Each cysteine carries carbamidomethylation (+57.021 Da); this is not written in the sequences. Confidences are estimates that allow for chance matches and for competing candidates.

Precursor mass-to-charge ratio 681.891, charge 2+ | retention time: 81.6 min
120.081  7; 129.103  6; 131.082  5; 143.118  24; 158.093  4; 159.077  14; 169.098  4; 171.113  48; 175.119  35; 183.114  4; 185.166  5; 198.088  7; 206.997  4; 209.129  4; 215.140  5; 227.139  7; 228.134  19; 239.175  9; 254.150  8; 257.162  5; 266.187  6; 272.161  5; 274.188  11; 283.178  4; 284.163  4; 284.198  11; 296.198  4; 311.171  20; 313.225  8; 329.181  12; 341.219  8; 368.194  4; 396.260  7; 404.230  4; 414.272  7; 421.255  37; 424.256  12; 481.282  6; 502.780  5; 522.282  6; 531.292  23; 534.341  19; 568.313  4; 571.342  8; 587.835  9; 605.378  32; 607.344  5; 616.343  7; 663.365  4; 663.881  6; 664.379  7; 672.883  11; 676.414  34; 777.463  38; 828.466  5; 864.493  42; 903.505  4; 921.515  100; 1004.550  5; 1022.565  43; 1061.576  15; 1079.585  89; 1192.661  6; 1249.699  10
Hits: {"LGLGTGSTAAIFVR": "99%"}
Mods: none | Molecular formula: C61H103N17O18 | Monoisotopic mass: 1361.7667 Da | Intensity explained: 84% | Cleavages seen: 13 of 13 | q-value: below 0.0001 | Organism: Paracoccus denitrificans | Residues the ladder does not order: none
Matched peaks: Imm-F (120.08) | int GT-CO (131.08) | a2 (143.12) | y1-NH3 (158.09) | int GT (159.08) | b2 (171.11) | y1 (175.12) | int GLG (228.13) | int LGT-H2O (254.15) | y2-NH3 (257.16) | b3-H2O (266.19) | int LGT (272.16) | y2 (274.19) | b3 (284.20) | a4 (313.23) | int GLGT (329.18) | b4 (341.22) | y3-NH3 (404.23) | y3 (421.26) | b5-H2O (424.26) | b6-H2O (481.28) | y10-H2O^2 (502.78) | y11-H2O^2 (531.29) | y4 (534.34) | b7-H2O (568.31) | y12-H2O^2 (587.84) | y5 (605.38) | y13-H2O^2 (616.34) | precursor-H2O^2 (672.88) | y6 (676.41) | y7 (777.46) | y8 (864.49) | y9-H2O (903.51) | y9 (921.52) | y10-H2O (1004.55) | y10 (1022.57) | y11-H2O (1061.58) | y11 (1079.59) | y12 (1192.66) | y13 (1249.70)

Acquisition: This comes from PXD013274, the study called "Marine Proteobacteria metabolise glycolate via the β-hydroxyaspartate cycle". The sample comes from Paracoccus denitrificans PD1222. Sample details: strain: PD1222; material: cells; time: mid-exponential phase; extract: SDS lysate, tryptic peptides (SP3). The protease used was trypsin. The measurements were made on Q Exactive.